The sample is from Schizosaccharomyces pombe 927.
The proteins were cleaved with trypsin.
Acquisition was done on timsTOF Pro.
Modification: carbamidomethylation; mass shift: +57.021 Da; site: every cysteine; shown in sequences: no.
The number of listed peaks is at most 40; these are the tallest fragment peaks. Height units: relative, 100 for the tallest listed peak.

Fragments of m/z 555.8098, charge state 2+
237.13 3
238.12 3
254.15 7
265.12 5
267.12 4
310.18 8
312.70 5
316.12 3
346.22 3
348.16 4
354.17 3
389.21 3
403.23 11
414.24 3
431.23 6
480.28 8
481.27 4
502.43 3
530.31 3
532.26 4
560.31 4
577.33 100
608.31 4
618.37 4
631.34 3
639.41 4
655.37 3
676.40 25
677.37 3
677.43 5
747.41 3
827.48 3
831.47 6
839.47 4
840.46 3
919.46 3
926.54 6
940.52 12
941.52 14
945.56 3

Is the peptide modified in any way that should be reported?
No modifications to list.

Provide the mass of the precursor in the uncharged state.
A neutral mass of 1109.605 Da follows from (m/z − 1.00728) × 2.

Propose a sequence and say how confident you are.
AVTYVPGLYK, 99%

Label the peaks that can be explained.
254.15 b3-18, 265.12 TY internal, 310.18 y2, 431.23 PGLY internal, 480.28 y4, 560.31 y5-17, 577.33 y5, 631.34 b6, 676.40 y6, 839.47 y7, 940.52 y8, 941.52 y8 M+1

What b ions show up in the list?
b6.

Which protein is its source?
DNA topoisomerase 2 (top2, P08096), residues 119 to 128.

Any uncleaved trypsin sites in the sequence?
The peptide contains none.